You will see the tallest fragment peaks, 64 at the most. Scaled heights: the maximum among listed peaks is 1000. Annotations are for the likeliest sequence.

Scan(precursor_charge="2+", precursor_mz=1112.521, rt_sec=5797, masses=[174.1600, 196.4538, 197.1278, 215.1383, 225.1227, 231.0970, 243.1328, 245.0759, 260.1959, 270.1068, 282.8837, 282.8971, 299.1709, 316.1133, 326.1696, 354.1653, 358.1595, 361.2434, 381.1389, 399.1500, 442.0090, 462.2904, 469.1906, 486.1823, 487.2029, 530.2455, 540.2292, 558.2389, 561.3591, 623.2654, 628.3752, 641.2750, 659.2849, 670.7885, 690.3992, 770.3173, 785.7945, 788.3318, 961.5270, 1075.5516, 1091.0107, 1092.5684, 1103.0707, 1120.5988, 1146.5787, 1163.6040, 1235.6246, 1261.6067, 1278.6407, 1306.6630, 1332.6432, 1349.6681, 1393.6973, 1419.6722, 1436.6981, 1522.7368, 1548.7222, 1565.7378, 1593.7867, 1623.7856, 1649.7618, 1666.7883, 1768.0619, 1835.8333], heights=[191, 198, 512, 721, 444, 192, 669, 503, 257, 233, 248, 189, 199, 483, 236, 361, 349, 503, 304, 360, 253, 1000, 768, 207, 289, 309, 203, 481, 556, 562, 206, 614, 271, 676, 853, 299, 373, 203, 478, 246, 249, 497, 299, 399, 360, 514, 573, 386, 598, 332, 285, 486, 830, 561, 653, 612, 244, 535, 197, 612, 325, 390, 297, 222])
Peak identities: 260.1959 y2+ +LK, 361.2434 y3+ +T, 462.2904 y4+ +T, 561.3591 y5+ +V, 690.3992 y6+ +E, 961.5270 y8+ +NR[+0.9840], 1092.5684 y9+ +M, 1163.6040 y10+ +A, 1278.6407 y11+ +D, 1349.6681 y12+ +A, 1436.6981 y13+ +S, 1565.7378 y14+ +E, 1666.7883 y15+ +T, 243.1328 b2+ +EL, 487.2029 b4+ +ED, 558.2389 b5+ +A, 659.2849 b6+ +T, 788.3318 b7+ +E, 1146.5787 y10-NH3+, 1261.6067 y11-NH3+, 1332.6432 y12-NH3+, 1419.6722 y13-NH3+, 1548.7222 y14-NH3+, 1649.7618 y15-NH3+, 1835.8333 y17-NH3+, 225.1227 b2-H2O+, 354.1653 b3-H2O+, 469.1906 b4-H2O+, 540.2292 b5-H2O+, 641.2750 b6-H2O+, 770.3173 b7-H2O+, 215.1383 a2+, 530.2455 a5+, 231.0970 internal TE, 245.0759 internal ED, 316.1133 internal EDA, 358.1595 internal LED
Peptide matches:
1. ELEDATESADAMNR[+0.9840]EVTTLK, probability 99%
Calculated mass: 2223.0213 Da; From protein: Myosin-9 (MYH9, A0A671YF00); Residues: 1913-1932; Organism: Sparus aurata; Stretches of unproven order: E1-L2, E3-D4, N13-R14, L19-K20

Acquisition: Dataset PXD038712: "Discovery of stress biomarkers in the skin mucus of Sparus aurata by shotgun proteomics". Sample: Sparus aurata. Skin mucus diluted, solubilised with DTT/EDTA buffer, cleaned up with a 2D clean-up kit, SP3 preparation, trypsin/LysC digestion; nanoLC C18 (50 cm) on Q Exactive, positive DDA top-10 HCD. The sample: material: skin mucus; treatment: hypoxia. The protease used was trypsin. The data come from Q Exactive.